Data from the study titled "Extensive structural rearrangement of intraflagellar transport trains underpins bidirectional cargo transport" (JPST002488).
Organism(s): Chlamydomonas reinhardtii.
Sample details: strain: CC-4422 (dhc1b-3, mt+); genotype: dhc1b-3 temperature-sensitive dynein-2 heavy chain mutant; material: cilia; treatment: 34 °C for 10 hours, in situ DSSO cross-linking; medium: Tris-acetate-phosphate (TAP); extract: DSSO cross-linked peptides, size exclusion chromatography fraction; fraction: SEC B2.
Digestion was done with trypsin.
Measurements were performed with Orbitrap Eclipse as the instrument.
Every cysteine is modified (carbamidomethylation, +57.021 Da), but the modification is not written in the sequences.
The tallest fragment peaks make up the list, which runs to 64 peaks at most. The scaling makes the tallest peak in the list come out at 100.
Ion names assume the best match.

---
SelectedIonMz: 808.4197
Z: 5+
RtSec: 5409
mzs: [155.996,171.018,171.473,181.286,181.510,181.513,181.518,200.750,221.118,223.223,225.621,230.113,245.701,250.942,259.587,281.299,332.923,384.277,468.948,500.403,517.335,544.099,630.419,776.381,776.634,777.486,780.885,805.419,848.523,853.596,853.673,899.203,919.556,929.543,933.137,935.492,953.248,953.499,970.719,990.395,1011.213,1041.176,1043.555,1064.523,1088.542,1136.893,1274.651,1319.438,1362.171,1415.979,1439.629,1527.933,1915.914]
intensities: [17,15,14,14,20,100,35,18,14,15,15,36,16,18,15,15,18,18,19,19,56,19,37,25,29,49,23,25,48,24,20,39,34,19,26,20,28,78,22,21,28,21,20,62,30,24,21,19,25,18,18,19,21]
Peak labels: 517.335 (y5) | 630.419 (y6) | 777.486 (y7) | 848.523 (y8) | 919.556 (y9) | 230.113 (b2) | 1136.893 (b30+++)
Top hit: TQASLWTHFTEDELKEYISKLAEPETAAAFLASVLK
ID confidence: 60%
Lower-ranked matches: none